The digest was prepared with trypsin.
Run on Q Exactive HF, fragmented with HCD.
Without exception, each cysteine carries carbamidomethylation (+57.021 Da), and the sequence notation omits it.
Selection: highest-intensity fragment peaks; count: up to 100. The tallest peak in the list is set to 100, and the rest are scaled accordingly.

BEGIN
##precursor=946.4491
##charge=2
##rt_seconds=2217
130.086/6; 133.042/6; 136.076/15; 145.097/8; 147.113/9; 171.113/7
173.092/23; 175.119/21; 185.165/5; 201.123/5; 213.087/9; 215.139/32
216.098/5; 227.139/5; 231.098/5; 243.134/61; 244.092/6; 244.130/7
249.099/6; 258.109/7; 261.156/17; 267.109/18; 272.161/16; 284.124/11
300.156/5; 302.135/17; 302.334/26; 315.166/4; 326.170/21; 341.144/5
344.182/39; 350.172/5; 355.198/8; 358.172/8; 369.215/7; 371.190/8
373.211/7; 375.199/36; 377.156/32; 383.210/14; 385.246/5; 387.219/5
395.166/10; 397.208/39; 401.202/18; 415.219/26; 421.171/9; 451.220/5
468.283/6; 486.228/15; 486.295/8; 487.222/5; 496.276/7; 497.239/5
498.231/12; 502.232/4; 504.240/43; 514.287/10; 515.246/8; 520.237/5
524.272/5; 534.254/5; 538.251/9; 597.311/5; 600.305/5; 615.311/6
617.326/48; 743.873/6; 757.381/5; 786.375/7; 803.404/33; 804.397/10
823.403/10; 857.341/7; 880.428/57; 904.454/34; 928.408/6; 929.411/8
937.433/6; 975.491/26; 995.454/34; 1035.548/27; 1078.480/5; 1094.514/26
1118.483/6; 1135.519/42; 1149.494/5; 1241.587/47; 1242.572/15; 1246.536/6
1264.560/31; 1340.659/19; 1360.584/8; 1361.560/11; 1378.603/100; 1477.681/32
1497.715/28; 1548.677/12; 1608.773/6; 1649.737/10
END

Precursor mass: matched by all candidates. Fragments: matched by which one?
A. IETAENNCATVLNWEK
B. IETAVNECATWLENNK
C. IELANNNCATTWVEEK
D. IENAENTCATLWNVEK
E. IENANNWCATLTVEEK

Option B, IETAVNECATWLENNK.

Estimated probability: 99%
Ions assigned: y1 = 147.113; y2 = 261.156; y3 = 375.199; y4 = 504.240; y5 = 617.326; y6 = 803.404; y7 = 904.454; y8 = 975.491; y9 = 1135.519; y10 = 1264.560; y11 = 1378.603; y12 = 1477.681; b2 = 243.134; b3 = 344.182; b4 = 415.219; b5 = 514.287; y1-NH3 = 130.086; y2-NH3 = 244.130; y3-NH3 = 358.172; y4-H2O = 486.228; y5-NH3 = 600.305; y6-NH3 = 786.375; y9-NH3 = 1118.483; y11-H2O = 1360.584; b3-H2O = 326.170; b4-H2O = 397.208; b5-H2O = 496.276; a2 = 215.139; a5 = 486.295; p-H2O 2+ = 937.433; int TA-CO = 145.097; int AV = 171.113; int TA = 173.092; int ET-H2O = 213.087; int NE-CO = 216.098; int ET = 231.098; int NE = 244.092; int TAV = 272.161; int ETA-H2O = 284.124; int ETA = 302.135; int ETAV = 401.202; immonium C(cam) = 133.042